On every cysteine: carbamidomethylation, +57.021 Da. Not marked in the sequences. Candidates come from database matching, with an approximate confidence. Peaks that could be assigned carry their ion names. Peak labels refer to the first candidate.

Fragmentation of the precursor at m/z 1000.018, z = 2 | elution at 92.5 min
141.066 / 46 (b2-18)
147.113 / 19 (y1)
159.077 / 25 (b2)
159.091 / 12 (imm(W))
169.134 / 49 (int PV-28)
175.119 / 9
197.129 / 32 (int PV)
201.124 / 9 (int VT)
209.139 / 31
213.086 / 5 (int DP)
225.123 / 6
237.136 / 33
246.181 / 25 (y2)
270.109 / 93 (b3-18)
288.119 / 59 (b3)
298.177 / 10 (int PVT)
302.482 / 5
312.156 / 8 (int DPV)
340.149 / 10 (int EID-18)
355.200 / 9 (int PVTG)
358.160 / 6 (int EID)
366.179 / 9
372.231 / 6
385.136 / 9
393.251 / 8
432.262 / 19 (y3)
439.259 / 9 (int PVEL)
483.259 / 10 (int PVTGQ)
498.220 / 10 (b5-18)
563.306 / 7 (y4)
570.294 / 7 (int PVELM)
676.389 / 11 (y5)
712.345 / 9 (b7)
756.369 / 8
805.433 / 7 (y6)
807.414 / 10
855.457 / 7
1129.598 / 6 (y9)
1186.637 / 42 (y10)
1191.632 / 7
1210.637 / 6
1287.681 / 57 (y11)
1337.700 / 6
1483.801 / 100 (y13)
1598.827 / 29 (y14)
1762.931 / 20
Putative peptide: GTEIDPVTGQPVELMWVK
Match confidence: confident
Not ruled out: none
Mods: none
Chemical formula: C90H143N21O28S
Theoretical neutral mass: 1998.0132 Da
Explained intensity: 80%
Bond coverage: 13 of 17
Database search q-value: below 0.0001
Neutral mass: 1998.021 Da

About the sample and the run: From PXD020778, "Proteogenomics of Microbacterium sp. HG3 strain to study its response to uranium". Sample: Microbacterium sp. Experimental condition: strain: HG3. Enzymatic digestion was performed using trypsin. Which instrument? Q Exactive HF.